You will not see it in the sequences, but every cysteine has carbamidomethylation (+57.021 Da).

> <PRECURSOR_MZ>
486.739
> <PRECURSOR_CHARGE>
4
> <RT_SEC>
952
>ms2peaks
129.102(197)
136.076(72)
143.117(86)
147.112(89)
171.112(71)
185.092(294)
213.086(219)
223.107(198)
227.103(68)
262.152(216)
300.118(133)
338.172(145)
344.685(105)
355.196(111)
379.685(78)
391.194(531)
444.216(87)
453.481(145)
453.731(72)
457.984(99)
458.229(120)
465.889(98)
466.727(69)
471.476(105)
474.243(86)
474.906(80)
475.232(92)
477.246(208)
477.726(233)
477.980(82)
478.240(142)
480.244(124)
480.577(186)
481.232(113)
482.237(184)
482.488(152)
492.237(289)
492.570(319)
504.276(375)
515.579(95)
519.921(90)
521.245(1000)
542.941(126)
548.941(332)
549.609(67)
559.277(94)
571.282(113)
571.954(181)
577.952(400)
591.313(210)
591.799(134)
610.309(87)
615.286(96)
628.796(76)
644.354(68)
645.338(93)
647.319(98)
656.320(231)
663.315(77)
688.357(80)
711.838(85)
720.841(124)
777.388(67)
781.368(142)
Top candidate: DPSPESNKKGESPSLESR, high
PTMs: none
Formula: C79H130N24O33
Theoretical neutral mass: 1942.9232 Da
Backbone bonds with an ion: 9 of 17
Peak labels:
ion	m/z
y3	391.19
y16^3	577.95
y4	504.28
y15^3	548.94
a2	185.09
b9^2	492.24
b2	213.09
y2	262.15
y5	591.31
parent-H2O^4	482.24
parent-NH3^4	482.49
b3	300.12
b14^2	720.84
y9^2	481.23
y6^2	344.69
y8-NH3^2	444.22
y17^3	610.31
b14-H2O^2	711.84
y6	688.36
y7-NH3^2	379.69
b12^2	628.80
int. PE	227.10
b15^2	777.39

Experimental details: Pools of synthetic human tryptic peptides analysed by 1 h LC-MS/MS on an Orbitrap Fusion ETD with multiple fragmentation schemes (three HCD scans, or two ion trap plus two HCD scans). The sample: run type: standard. The fragmentation method was HCD. Sample: chemically synthesised peptides.